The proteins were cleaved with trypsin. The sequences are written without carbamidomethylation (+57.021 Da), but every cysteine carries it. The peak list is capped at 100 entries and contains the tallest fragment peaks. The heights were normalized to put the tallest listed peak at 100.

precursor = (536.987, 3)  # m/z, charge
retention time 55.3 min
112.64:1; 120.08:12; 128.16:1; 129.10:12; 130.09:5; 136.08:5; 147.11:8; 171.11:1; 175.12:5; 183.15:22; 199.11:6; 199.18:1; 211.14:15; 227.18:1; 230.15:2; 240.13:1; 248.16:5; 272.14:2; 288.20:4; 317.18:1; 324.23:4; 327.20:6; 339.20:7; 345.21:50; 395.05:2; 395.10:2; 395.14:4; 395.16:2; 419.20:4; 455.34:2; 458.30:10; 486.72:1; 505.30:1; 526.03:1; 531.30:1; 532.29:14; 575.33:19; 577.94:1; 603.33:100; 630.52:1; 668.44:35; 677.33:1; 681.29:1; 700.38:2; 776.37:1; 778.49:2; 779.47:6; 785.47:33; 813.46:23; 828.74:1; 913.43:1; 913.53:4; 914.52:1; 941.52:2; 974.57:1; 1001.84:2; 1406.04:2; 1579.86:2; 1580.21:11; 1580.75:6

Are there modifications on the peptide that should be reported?
No.

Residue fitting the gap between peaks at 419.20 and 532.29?
The separation is 113.09, consistent with leucine or isoleucine (L/I) at residue mass 113.08.

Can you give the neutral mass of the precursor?
Neutral mass: 1607.939 Da; formula: (m/z − 1.00728) × 3.

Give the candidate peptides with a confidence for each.
RDFIAPIQPIIPTK - 99%

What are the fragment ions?
120.08 Imm-F, 129.10 y1-H2O, 130.09 y1-NH3, 147.11 y1, 171.11 internal PT-CO, 183.15 internal PI-CO, 199.11 internal PT, 199.18 internal II-CO, 211.14 internal PI, 227.18 internal II, 230.15 y2-H2O, 248.16 y2, 272.14 b2, 324.23 internal PII, 327.20 y3-H2O, 339.20 internal PIQ, 345.21 y3, 419.20 b3, 458.30 y4, 532.29 b4, 575.33 a5, 603.33 b5, 668.44 y6, 700.38 b6, 778.49 y7-H2O, 779.47 y7-NH3, 785.47 a7, 813.46 b7, 913.53 a8, 941.52 b8